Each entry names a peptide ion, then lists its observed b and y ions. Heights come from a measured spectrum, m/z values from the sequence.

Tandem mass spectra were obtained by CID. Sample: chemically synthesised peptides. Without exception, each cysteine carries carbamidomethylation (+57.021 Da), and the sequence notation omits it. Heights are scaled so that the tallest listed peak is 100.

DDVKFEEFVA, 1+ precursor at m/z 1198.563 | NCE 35
pico 458.22 intens. 2 "b4"
pico 605.29 intens. 8 "b5"
pico 734.34 intens. 10 "b6"
pico 741.35 intens. 1 "y6"
pico 863.38 intens. 15 "b7"
pico 869.44 intens. 5 "y7"
pico 968.51 intens. 36 "y8"
pico 1010.45 intens. 28 "b8"
pico 1083.54 intens. 4 "y9"
pico 1109.52 intens. 100 "b9"

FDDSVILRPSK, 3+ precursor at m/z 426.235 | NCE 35
pico 263.10 intens. 19 "b2"
pico 300.70 intens. 2 "y5 2+"
pico 331.20 intens. 2 "y3"
pico 357.24 intens. 5 "y6 2+"
pico 378.13 intens. 3 "b3"
pico 406.77 intens. 4 "y7 2+"
pico 450.29 intens. 16 "y8 2+"
pico 465.16 intens. 2 "b4"
pico 487.30 intens. 2 "y4"
pico 507.80 intens. 100 "y9 2+"
pico 564.23 intens. 1 "b5"
pico 565.80 intens. 62 "b10 2+"
pico 600.38 intens. 3 "y5"
pico 713.47 intens. 3 "y6"

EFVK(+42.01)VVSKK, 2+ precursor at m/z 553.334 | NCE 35
pico 231.16 intens. 19 "y4 2+"
pico 275.21 intens. 10 "y2"
pico 277.12 intens. 28 "b2"
pico 362.24 intens. 67 "y3"
pico 365.74 intens. 20 "y6 2+"
pico 376.19 intens. 8 "b3"
pico 415.28 intens. 79 "y7 2+"
pico 461.31 intens. 70 "y4"
pico 480.28 intens. 2 "b8 2+"
pico 488.81 intens. 58 "y8 2+"
pico 546.29 intens. 9 "b4"
pico 560.38 intens. 58 "y5"
pico 645.36 intens. 27 "b5"
pico 730.48 intens. 100 "y6"
pico 744.43 intens. 26 "b6"
pico 829.55 intens. 73 "y7"
pico 831.46 intens. 10 "b7"
pico 959.56 intens. 22 "b8"
pico 976.62 intens. 1 "y8"

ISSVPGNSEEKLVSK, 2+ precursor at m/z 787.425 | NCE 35
pico 234.14 intens. 3 "y2"
pico 288.16 intens. 1 "b3"
pico 333.21 intens. 2 "y3"
pico 387.22 intens. 3 "b4"
pico 416.74 intens. 3 "y7 2+"
pico 446.30 intens. 2 "y4"
pico 460.26 intens. 1 "y8 2+"
pico 484.28 intens. 1 "b5"
pico 517.28 intens. 5 "y9 2+"
pico 541.30 intens. 1 "b6"
pico 545.79 intens. 1 "y10 2+"
pico 574.39 intens. 5 "y5"
pico 594.32 intens. 48 "y11 2+"
pico 643.85 intens. 6 "y12 2+"
pico 655.34 intens. 4 "b7"
pico 670.86 intens. 3 "b13 2+"
pico 687.37 intens. 18 "y13 2+"
pico 703.43 intens. 4 "y6"
pico 714.37 intens. 6 "b14 2+"
pico 730.88 intens. 13 "y14 2+"
pico 742.37 intens. 7 "b8"
pico 832.48 intens. 2 "y7"
pico 871.42 intens. 2 "b9"
pico 919.51 intens. 4 "y8"
pico 1000.46 intens. 1 "b10"
pico 1033.55 intens. 2 "y9"
pico 1090.57 intens. 5 "y10"
pico 1128.55 intens. 1 "b11"
pico 1187.63 intens. 100 "y11"
pico 1241.64 intens. 3 "b12"
pico 1286.70 intens. 1 "y12"
pico 1340.71 intens. 10 "b13"
pico 1373.73 intens. 1 "y13"
pico 1427.74 intens. 3 "b14"

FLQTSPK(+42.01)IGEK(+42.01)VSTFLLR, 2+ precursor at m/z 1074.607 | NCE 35
pico 389.22 intens. 4 "b3"
pico 401.29 intens. 3 "y3"
pico 490.27 intens. 3 "b4"
pico 548.36 intens. 10 "y4"
pico 577.30 intens. 7 "b5"
pico 596.34 intens. 2 "y10 2+"
pico 649.40 intens. 8 "y5"
pico 652.88 intens. 2 "y11 2+"
pico 657.36 intens. 3 "b11 2+"
pico 674.35 intens. 2 "b6"
pico 706.89 intens. 1 "b12 2+"
pico 736.44 intens. 43 "y6"
pico 737.94 intens. 3 "y12 2+"
pico 750.41 intens. 2 "b13 2+"
pico 786.46 intens. 23 "y13 2+"
pico 800.93 intens. 1 "b14 2+"
pico 829.98 intens. 6 "y14 2+"
pico 835.50 intens. 17 "y7"
pico 844.46 intens. 6 "b7"
pico 874.47 intens. 10 "b15 2+"
pico 880.50 intens. 4 "y15 2+"
pico 944.53 intens. 33 "y16 2+"
pico 957.54 intens. 20 "b8"
pico 987.55 intens. 7 "b17 2+"
pico 1001.07 intens. 10 "y17 2+"
pico 1005.61 intens. 12 "y8"
pico 1014.56 intens. 8 "b9"
pico 1134.65 intens. 8 "y9"
pico 1143.60 intens. 7 "b10"
pico 1191.67 intens. 75 "y10"
pico 1304.76 intens. 26 "y11"
pico 1313.71 intens. 7 "b11"
pico 1412.78 intens. 13 "b12"
pico 1474.86 intens. 8 "y12"
pico 1499.81 intens. 3 "b13"
pico 1571.92 intens. 100 "y13"
pico 1600.86 intens. 1 "b14"
pico 1658.95 intens. 20 "y14"
pico 1747.93 intens. 5 "b15"
pico 1760.00 intens. 9 "y15"
pico 1861.01 intens. 3 "b16"
pico 1888.05 intens. 1 "y16"
pico 1974.09 intens. 9 "b17"

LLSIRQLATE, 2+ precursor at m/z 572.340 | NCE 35
pico 227.18 intens. 14 "b2"
pico 249.11 intens. 43 "y2"
pico 314.21 intens. 4 "b3"
pico 320.15 intens. 15 "y3"
pico 412.77 intens. 1 "b7 2+"
pico 415.74 intens. 3 "y7 2+"
pico 427.29 intens. 2 "b4"
pico 433.23 intens. 13 "y4"
pico 448.29 intens. 6 "b8 2+"
pico 459.26 intens. 12 "y8 2+"
pico 498.81 intens. 50 "b9 2+"
pico 515.80 intens. 5 "y9 2+"
pico 561.29 intens. 4 "y5"
pico 583.39 intens. 8 "b5"
pico 711.45 intens. 10 "b6"
pico 717.39 intens. 18 "y6"
pico 824.54 intens. 70 "b7"
pico 830.47 intens. 8 "y7"
pico 895.57 intens. 100 "b8"
pico 917.51 intens. 68 "y8"
pico 996.62 intens. 24 "b9"
pico 1030.59 intens. 2 "y9"

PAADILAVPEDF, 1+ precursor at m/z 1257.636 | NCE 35
pico 355.16 intens. 4 "b4"
pico 410.16 intens. 1 "y3"
pico 468.25 intens. 4 "b5"
pico 507.21 intens. 6 "y4"
pico 581.33 intens. 9 "b6"
pico 606.28 intens. 3 "y5"
pico 652.37 intens. 42 "b7"
pico 751.43 intens. 100 "b8"
pico 790.40 intens. 2 "y7"
pico 848.49 intens. 2 "b9"
pico 903.48 intens. 3 "y8"
pico 977.53 intens. 3 "b10"
pico 1092.56 intens. 15 "b11"
pico 1160.58 intens. 1 "y11"

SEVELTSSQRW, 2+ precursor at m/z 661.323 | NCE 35
pico 205.10 intens. 9 "y1"
pico 217.08 intens. 12 "b2"
pico 316.15 intens. 14 "b3"
pico 361.20 intens. 26 "y2"
pico 382.69 intens. 1 "y6 2+"
pico 445.19 intens. 22 "b4"
pico 489.26 intens. 31 "y3"
pico 503.75 intens. 2 "y8 2+"
pico 553.29 intens. 41 "y9 2+"
pico 558.28 intens. 44 "b5"
pico 559.28 intens. 75 "b10 2+"
pico 576.29 intens. 51 "y4"
pico 617.81 intens. 2 "y10 2+"
pico 746.36 intens. 17 "b7"
pico 764.37 intens. 100 "y6"
pico 833.39 intens. 10 "b8"
pico 877.45 intens. 42 "y7"
pico 961.45 intens. 11 "b9"
pico 1006.50 intens. 33 "y8"
pico 1105.56 intens. 11 "y9"
pico 1117.55 intens. 53 "b10"

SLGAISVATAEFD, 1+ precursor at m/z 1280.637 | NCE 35
pico 410.16 intens. 3 "y3"
pico 442.27 intens. 6 "b5"
pico 481.19 intens. 6 "y4"
pico 529.30 intens. 3 "b6"
pico 582.24 intens. 12 "y5"
pico 628.37 intens. 12 "b7"
pico 653.28 intens. 28 "y6"
pico 699.40 intens. 17 "b8"
pico 752.35 intens. 12 "y7"
pico 800.45 intens. 24 "b9"
pico 839.38 intens. 32 "y8"
pico 871.49 intens. 36 "b10"
pico 952.46 intens. 8 "y9"
pico 1000.53 intens. 100 "b11"
pico 1023.50 intens. 4 "y10"
pico 1080.52 intens. 11 "y11"
pico 1147.60 intens. 94 "b12"

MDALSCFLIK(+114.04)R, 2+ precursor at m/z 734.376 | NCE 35
pico 247.07 intens. 11 "b2"
pico 318.11 intens. 41 "b3"
pico 417.26 intens. 61 "y2"
pico 431.20 intens. 9 "b4"
pico 475.77 intens. 4 "y6 2+"
pico 518.23 intens. 6 "b5"
pico 519.28 intens. 11 "y7 2+"
pico 530.34 intens. 50 "y3"
pico 575.82 intens. 12 "y8 2+"
pico 611.34 intens. 40 "y9 2+"
pico 643.42 intens. 33 "y4"
pico 647.32 intens. 2 "b10 2+"
pico 668.86 intens. 12 "y10 2+"
pico 678.26 intens. 22 "b6"
pico 790.49 intens. 34 "y5"
pico 825.33 intens. 9 "b7"
pico 938.41 intens. 16 "b8"
pico 950.52 intens. 47 "y6"
pico 1037.56 intens. 100 "y7"
pico 1051.50 intens. 16 "b9"
pico 1150.64 intens. 10 "y8"
pico 1221.68 intens. 3 "y9"
pico 1293.63 intens. 14 "b10"

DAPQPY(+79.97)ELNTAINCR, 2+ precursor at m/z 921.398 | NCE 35
pico 412.18 intens. 2 "b4"
pico 449.19 intens. 8 "y3"
pico 562.28 intens. 4 "y4"
pico 633.31 intens. 4 "y5"
pico 667.28 intens. 1 "y10 2+"
pico 715.81 intens. 20 "y11 2+"
pico 734.36 intens. 5 "y6"
pico 752.27 intens. 1 "b6"
pico 779.84 intens. 1 "y12 2+"
pico 828.37 intens. 100 "y13 2+"
pico 848.40 intens. 8 "y7"
pico 863.88 intens. 9 "y14 2+"
pico 881.31 intens. 6 "b7"
pico 961.49 intens. 2 "y8"
pico 994.39 intens. 2 "b8"
pico 1090.53 intens. 2 "y9"
pico 1108.43 intens. 3 "b9"
pico 1209.48 intens. 2 "b10"
pico 1280.52 intens. 1 "b11"
pico 1333.56 intens. 1 "y10"
pico 1393.60 intens. 5 "b12"
pico 1430.61 intens. 31 "y11"
pico 1507.65 intens. 1 "b13"

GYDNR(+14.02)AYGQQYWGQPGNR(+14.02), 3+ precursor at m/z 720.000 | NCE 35
pico 321.67 intens. 1 "y6 2+"
pico 360.20 intens. 2 "y3"
pico 414.71 intens. 11 "y7 2+"
pico 427.69 intens. 1 "b7 2+"
pico 450.16 intens. 1 "b4"
pico 456.20 intens. 1 "b8 2+"
pico 457.25 intens. 99 "y4"
pico 496.24 intens. 9 "y8 2+"
pico 520.23 intens. 6 "b9 2+"
pico 560.27 intens. 6 "y9 2+"
pico 584.26 intens. 21 "b10 2+"
pico 585.31 intens. 15 "y5"
pico 620.28 intens. 5 "b5"
pico 624.30 intens. 3 "y10 2+"
pico 642.33 intens. 85 "y6"
pico 652.81 intens. 8 "y11 2+"
pico 665.79 intens. 36 "b11 2+"
pico 691.32 intens. 5 "b6"
pico 734.34 intens. 2 "y12 2+"
pico 758.83 intens. 68 "b12 2+"
pico 769.86 intens. 4 "y13 2+"
pico 787.34 intens. 16 "b13 2+"
pico 828.41 intens. 55 "y7"
pico 851.37 intens. 100 "b14 2+"
pico 854.38 intens. 13 "b7"
pico 854.92 intens. 6 "y14 2+"
pico 899.90 intens. 2 "b15 2+"
pico 911.40 intens. 4 "b8"
pico 911.94 intens. 4 "y15 2+"
pico 928.41 intens. 4 "b16 2+"
pico 969.45 intens. 3 "y16 2+"
pico 985.43 intens. 5 "b17 2+"
pico 991.47 intens. 20 "y8"
pico 1039.46 intens. 9 "b9"
pico 1119.53 intens. 3 "y9"
pico 1167.52 intens. 9 "b10"
pico 1330.58 intens. 7 "b11"

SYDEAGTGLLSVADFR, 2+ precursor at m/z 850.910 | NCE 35
pico 322.19 intens. 55 "y2"
pico 366.13 intens. 7 "b3"
pico 437.21 intens. 18 "y3"
pico 495.17 intens. 6 "b4"
pico 508.25 intens. 100 "y4"
pico 566.21 intens. 10 "b5"
pico 607.32 intens. 50 "y5"
pico 623.23 intens. 5 "b6"
pico 668.35 intens. 3 "y13 2+"
pico 694.35 intens. 96 "y6"
pico 724.28 intens. 11 "b7"
pico 725.86 intens. 8 "y14 2+"
pico 781.30 intens. 5 "b8"
pico 807.44 intens. 69 "y7"
pico 894.38 intens. 22 "b9"
pico 920.52 intens. 15 "y8"
pico 977.54 intens. 56 "y9"
pico 1007.47 intens. 33 "b10"
pico 1078.59 intens. 20 "y10"
pico 1094.50 intens. 25 "b11"
pico 1135.61 intens. 57 "y11"
pico 1193.57 intens. 49 "b12"
pico 1206.65 intens. 21 "y12"
pico 1264.61 intens. 13 "b13"
pico 1335.69 intens. 3 "y13"
pico 1379.63 intens. 16 "b14"
pico 1450.72 intens. 5 "y14"
pico 1526.70 intens. 4 "b15"